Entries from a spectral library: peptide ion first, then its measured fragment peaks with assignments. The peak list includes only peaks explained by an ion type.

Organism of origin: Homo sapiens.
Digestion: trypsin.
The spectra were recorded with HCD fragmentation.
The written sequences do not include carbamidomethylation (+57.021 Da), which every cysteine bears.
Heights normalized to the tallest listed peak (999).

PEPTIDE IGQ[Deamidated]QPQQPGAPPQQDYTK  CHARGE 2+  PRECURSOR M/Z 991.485
101.0716 46 imm Q
171.1132 53 b2
187.0717 47 internal-GQ[Deamidated]
226.1190 224 internal-QP
258.1089 67 internal-Q[Deamidated]Q
300.1560 97 b3
315.1304 122 internal-GQ[Deamidated]Q
354.1777 408 internal-QPQ
428.2146 182 b4
451.2303 37 internal-PQQP
525.2678 41 b5
526.2502 40 y4
566.2578 77 internal-PPQQD
579.2893 95 internal-PQQPGA
653.3260 130 b6
654.3157 64 y5
763.3724 49 b7-H2O
764.3606 72 b7-NH3
777.8814 104 y14++
778.3834 111 y14++ isotope
781.3842 188 b7
879.4236 82 y7
958.4650 53 y8-H2O
976.4745 999 y8
1006.4959 122 b10
1047.5121 55 y9
1104.5392 57 y10
1201.5864 863 y11
1312.6213 107 y12-NH3
1554.7572 144 y14
Confidence: 95%

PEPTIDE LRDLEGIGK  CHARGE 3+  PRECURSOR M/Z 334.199
129.1024 292 y1-H2O
130.0864 103 y1-NH3
143.1179 158 internal-GI-CO
147.1128 157 y1
171.1127 42 internal-GI
186.1237 189 y2-H2O
187.1078 67 y2-NH3
193.1133 112 b3++
204.1343 746 y2
253.1658 141 b2-NH3
270.1925 78 b2
272.1356 48 internal-RD
317.2180 92 y3
357.2242 124 a3
368.1913 41 b3-NH3
374.2395 562 y4
385.2190 999 b3
435.2452 53 y8-H2O++
444.2513 40 y8++
470.3087 189 a4
485.2717 230 y5-H2O
498.3034 574 b4
503.2828 85 y5
514.2621 72 internal-RDLE
599.3532 37 a5
627.3447 83 b5
656.3763 27 a6
666.3539 40 b6-H2O
684.3669 139 b6
Confidence: 99%